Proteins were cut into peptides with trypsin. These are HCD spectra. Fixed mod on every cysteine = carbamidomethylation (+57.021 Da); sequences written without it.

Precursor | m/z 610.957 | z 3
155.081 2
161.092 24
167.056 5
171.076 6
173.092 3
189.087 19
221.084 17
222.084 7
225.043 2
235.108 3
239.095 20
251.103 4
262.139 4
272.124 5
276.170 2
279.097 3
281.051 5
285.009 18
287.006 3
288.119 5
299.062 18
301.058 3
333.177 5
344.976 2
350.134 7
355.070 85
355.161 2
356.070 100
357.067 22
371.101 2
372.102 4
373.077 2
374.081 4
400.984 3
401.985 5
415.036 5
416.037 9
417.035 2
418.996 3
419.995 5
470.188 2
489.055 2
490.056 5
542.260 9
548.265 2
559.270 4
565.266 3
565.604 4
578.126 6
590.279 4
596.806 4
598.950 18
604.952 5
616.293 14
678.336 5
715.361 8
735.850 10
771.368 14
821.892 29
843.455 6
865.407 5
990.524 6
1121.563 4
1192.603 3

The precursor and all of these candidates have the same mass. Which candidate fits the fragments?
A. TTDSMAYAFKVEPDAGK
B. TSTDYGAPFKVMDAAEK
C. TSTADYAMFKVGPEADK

TSTADYAMFKVGPEADK, choice C. The counts of b and y ions that match are 5 for A, 4 for B and 16 for C.

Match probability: 99%
Annotation:
a2	161.092
b2-H2O	171.076
b2	189.087
y2	262.139
b3-H2O	272.124
internal TAD	288.119
y3	333.177
internal ADY	350.134
internal GPEA	355.161
y15^3	548.265
y5	559.270
y11^2	596.806
precursor-H2O^3	604.952
y6	616.293
y12^2	678.336
y7	715.361
y13^2	735.850
y14^2	771.368
y15^2	821.892
y8	843.455
y16^2	865.407
y9	990.524
y10	1121.563
y11	1192.603